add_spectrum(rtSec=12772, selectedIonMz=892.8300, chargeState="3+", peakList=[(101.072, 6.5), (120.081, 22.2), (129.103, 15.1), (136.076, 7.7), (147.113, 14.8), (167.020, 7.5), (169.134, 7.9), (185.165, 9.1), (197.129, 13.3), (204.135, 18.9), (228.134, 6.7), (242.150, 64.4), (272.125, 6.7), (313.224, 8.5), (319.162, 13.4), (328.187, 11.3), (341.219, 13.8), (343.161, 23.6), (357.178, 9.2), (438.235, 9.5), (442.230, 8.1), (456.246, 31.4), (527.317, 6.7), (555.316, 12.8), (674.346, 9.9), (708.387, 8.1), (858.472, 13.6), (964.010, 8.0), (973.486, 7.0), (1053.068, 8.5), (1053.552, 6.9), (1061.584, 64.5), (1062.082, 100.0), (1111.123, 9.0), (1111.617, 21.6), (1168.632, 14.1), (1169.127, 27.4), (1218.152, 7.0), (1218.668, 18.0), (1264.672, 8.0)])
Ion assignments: 101.072 is a2; 129.103 is y1-H2O; 147.113 is y1; 169.134 is int(VP-CO); 197.129 is int(VP); 204.135 is y2; 242.150 is b3; 313.224 is a4; 319.162 is y3; 328.187 is int(IVD); 341.219 is b4; 357.178 is int(DALG); 438.235 is b5-H2O; 456.246 is b5; 527.317 is a6; 555.316 is b6; 674.346 is y7; 858.472 is y9; 973.486 is y10; 1053.068 is y21-NH3(2+); 1061.584 is y21(2+); 1062.082 is y21(2+) iso1; 1111.123 is y22(2+); 1111.617 is y22(2+) iso1; 1168.632 is y23(2+); 1169.127 is y23(2+) iso1; 1218.152 is y24(2+)
Interpretation: GAIVDVPVGEELLGRVVDALGNAIDGK
Confidence: probable, 90%
PTMs: none
Molecular formula: C117H198N32O39
Source protein: ATP synthase F(1) complex subunit alpha, mitochondrial (ATP5F1A, P25705)
Protein positions: 135-161
Taxon: Homo sapiens
Stretches of unproven order: G1-I3, P7-V17, A19-L20, G21-I24

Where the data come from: The sample is from Homo sapiens. Sample conditions: method: Q Exactive, LC-MS/MS. Precursor fragmentation: HCD.